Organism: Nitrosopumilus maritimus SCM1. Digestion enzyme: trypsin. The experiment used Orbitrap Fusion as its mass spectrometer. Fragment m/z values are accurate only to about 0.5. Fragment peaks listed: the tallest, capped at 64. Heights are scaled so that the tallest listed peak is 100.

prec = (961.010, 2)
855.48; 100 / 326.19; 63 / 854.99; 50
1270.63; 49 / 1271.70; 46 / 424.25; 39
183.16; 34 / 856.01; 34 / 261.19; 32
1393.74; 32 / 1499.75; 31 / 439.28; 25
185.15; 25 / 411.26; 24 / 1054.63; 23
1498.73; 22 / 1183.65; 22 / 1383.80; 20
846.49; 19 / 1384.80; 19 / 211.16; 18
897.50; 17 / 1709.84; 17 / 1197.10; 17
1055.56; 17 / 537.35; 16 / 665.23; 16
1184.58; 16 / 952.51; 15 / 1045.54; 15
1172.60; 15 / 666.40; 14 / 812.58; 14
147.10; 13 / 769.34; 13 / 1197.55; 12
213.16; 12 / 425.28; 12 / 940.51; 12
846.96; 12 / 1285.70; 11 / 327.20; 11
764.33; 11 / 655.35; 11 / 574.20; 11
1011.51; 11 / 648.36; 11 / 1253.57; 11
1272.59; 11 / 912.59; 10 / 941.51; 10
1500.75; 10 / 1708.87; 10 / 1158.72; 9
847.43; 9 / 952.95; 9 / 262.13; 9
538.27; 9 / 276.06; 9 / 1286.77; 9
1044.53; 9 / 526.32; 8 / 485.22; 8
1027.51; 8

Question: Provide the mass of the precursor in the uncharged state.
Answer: The neutral mass is 1920.005 Da, from (m/z − 1.00728) × 2.

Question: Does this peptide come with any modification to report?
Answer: No, nothing to report.

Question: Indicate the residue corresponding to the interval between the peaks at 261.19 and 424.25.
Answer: The difference is 163.06, which corresponds to tyrosine (Y), residue mass 163.06.

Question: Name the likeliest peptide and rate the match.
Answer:
1. VIPLDLSENQFQIYNK (confidence 99%)

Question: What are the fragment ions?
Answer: y(1) (147.10); a(2) (185.15); b(2) (213.16); y(2) (261.19); y(3) (424.25); y(3) isotope (425.28); y(4) (537.35); y(5)-NH3 (648.36); y(6) (812.58); y(14)++ (854.99); y(7) (940.51); y(8) (1054.63); y(8) isotope (1055.56); y(9) (1183.65); y(9) isotope (1184.58); y(10) (1270.63); y(10) isotope (1271.70); y(11) (1383.80); b(12) (1384.80); y(12) (1498.73); y(14) (1708.87)

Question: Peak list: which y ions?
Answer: y1, y2, y3, y4, y6, y7, y8, y9, y10, y11, y12 and y14.

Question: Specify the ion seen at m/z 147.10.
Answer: The ion observed at m/z 147.10 is y(1). It represents the last residue (K), charge 1+.

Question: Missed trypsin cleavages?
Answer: It has none.